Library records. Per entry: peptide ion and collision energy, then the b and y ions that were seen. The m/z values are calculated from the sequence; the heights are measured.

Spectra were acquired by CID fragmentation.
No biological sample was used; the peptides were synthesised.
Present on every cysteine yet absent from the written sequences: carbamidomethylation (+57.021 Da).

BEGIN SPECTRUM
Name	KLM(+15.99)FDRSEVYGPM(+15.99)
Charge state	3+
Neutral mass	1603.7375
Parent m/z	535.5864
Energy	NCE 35
166.0532 60 [y1]
195.1145 3 [b3^2]
242.1863 6 [b2]
263.1060 253 [y2]
320.1275 220 [y3]
326.1622 6 [b5^2]
389.2217 7 [b3]
404.2127 13 [b6^2]
477.7211 14 [y8^2]
483.1908 145 [y4]
512.2501 64 [b8^2]
561.7842 264 [b9^2]
582.2592 22 [y5]
608.7688 10 [y10^2]
643.3159 477 [b10^2]
651.3171 11 [b5]
671.8267 999 [b11^2]
682.2865 13 [y11^2]
711.3018 34 [y6]
720.3530 591 [b12^2]
738.8285 34 [y12^2]
798.3339 4 [y7]
807.4182 5 [b6]
894.4502 1 [b7]
954.4349 1 [y8]
1023.4928 1 [b8]
1122.5612 1 [b9]
1216.5303 1 [y10]
1342.6460 1 [b11]
END SPECTRUM

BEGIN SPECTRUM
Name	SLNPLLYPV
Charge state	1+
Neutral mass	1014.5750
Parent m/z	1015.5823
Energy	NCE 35
315.1663 1 [b3]
378.2024 8 [y3]
412.2191 2 [b4]
491.2864 7 [y4]
525.3031 20 [b5]
604.3705 5 [y5]
638.3872 195 [b6]
701.4232 74 [y6]
801.4505 999 [b7]
815.4662 14 [y7]
898.5033 31 [b8]
END SPECTRUM

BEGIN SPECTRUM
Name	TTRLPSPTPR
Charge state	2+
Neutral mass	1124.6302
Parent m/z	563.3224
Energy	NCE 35
175.1190 101 [y1]
203.1026 34 [b2]
272.1717 106 [y2]
279.1557 31 [y5^2]
285.1739 5 [b5^2]
359.2037 293 [b3]
373.2194 15 [y3]
377.2163 28 [b7^2]
384.2242 24 [y7^2]
427.7402 122 [b8^2]
462.2747 161 [y8^2]
470.2722 127 [y4]
472.2878 147 [b4]
512.7985 128 [y9^2]
557.3042 109 [y5]
569.3406 12 [b5]
654.3569 999 [y6]
656.3726 154 [b6]
753.4254 33 [b7]
767.4410 520 [y7]
854.4730 405 [b8]
923.5421 29 [y8]
951.5258 112 [b9]
1024.5898 2 [y9]
END SPECTRUM

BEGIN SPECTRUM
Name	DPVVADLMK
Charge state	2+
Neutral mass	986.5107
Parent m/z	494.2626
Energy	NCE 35
147.1128 16 [y1]
213.0870 98 [b2]
278.1533 36 [y2]
289.1544 2 [y5^2]
312.1554 511 [b3]
388.2227 168 [y7^2]
391.2374 68 [y3]
411.2238 367 [b4]
436.7491 150 [y8^2]
482.2609 76 [b5]
506.2643 118 [y4]
577.3014 913 [y5]
597.2878 49 [b6]
676.3698 999 [y6]
710.3719 75 [b7]
775.4382 317 [y7]
841.4124 63 [b8]
872.4910 1 [y8]
END SPECTRUM

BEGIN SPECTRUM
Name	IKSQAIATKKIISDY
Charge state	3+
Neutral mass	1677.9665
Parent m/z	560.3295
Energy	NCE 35
165.1128 6 [b3^2]
182.0812 26 [y1]
229.1421 1 [b4^2]
242.1863 38 [b2]
297.1081 25 [y2]
321.2027 1 [b6^2]
329.2183 4 [b3]
356.7213 8 [b7^2]
384.1401 33 [y3]
407.2451 1 [b8^2]
433.7527 4 [y7^2]
457.2769 3 [b4]
471.2926 10 [b9^2]
484.2766 19 [y8^2]
497.2242 9 [y4]
519.7951 15 [y9^2]
528.3140 16 [b5]
535.3400 12 [b10^2]
576.3372 7 [y10^2]
591.8821 25 [b11^2]
610.3083 6 [y5]
611.8557 10 [y11^2]
641.3981 11 [b6]
648.4241 75 [b12^2]
675.8850 29 [y12^2]
691.9401 47 [b13^2]
712.4352 44 [b7]
719.4010 999 [y13^2]
738.4033 13 [y6]
749.4536 127 [b14^2]
783.4485 177 [y14^2]
813.4828 5 [b8]
866.4982 13 [y7]
941.5778 9 [b9]
967.5459 14 [y8]
1038.5830 16 [y9]
1069.6729 1 [b10]
1151.6670 3 [y10]
1182.7568 1 [b11]
1222.7042 2 [y11]
END SPECTRUM

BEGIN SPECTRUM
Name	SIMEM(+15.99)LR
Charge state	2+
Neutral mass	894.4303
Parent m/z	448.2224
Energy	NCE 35
175.1190 25 [y1]
201.1234 261 [b2]
288.2030 45 [y2]
332.1638 45 [b3]
348.1644 345 [y5^2]
404.7064 16 [y6^2]
435.2384 45 [y3]
461.2065 12 [b4]
564.2810 170 [y4]
608.2418 22 [b5]
695.3215 999 [y5]
721.3259 22 [b6]
END SPECTRUM

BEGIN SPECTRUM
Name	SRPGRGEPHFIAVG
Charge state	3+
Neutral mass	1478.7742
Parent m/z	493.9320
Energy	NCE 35
171.1002 40 [b3^2]
175.1077 61 [y2]
244.1404 8 [b2]
246.1448 33 [y3]
277.6615 9 [b5^2]
306.1722 11 [b6^2]
322.1818 4 [y6^2]
341.1932 5 [b3]
359.2289 14 [y4]
370.6935 95 [b7^2]
370.7081 95 [y7^2]
398.2146 6 [b4]
419.2199 103 [b8^2]
435.2294 19 [y8^2]
463.7402 15 [y9^2]
487.7494 119 [b9^2]
506.2973 7 [y5]
554.3157 6 [b5]
561.2836 184 [b10^2]
570.3015 4 [y11^2]
611.3372 3 [b6]
617.8256 365 [b11^2]
618.8278 335 [y12^2]
643.3562 3 [y6]
653.3442 999 [b12^2]
702.8784 29 [b13^2]
740.3798 21 [b7]
740.4090 21 [y7]
837.4326 1 [b8]
926.4730 1 [y9]
1082.5741 1 [y10]
END SPECTRUM

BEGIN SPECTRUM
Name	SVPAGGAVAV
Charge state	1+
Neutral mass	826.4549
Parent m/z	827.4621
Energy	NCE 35
284.1605 1 [b3]
288.1918 3 [y3]
355.1976 2 [b4]
359.2289 1 [y4]
412.2191 2 [b5]
416.2504 7 [y5]
469.2405 6 [b6]
473.2718 31 [y6]
540.2776 63 [b7]
544.3090 4 [y7]
639.3461 288 [b8]
641.3617 999 [y8]
710.3832 263 [b9]
740.4301 3 [y9]
END SPECTRUM